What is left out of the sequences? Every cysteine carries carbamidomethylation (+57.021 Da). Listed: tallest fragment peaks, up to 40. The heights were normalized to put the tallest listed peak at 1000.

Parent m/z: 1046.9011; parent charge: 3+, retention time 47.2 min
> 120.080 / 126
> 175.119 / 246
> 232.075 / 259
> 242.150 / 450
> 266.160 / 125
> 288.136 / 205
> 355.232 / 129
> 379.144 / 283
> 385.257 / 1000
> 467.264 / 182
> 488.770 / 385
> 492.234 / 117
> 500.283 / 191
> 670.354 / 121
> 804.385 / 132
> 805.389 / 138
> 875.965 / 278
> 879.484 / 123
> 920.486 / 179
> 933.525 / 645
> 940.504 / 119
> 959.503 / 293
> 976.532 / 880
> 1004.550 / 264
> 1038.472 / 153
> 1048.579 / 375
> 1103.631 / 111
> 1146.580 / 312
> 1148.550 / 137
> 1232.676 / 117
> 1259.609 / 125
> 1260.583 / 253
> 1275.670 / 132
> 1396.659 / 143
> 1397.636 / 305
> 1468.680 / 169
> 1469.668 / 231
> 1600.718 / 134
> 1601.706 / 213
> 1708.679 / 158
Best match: unknown

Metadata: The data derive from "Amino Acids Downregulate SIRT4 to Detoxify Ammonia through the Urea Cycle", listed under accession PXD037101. The sample was obtained from Mus musculus. Sample details: material: liver; extract: carbamyl-lysine peptide immunoenrichment. Digestion was done with trypsin. Fragmentation: HCD; instrument: Orbitrap Fusion Lumos.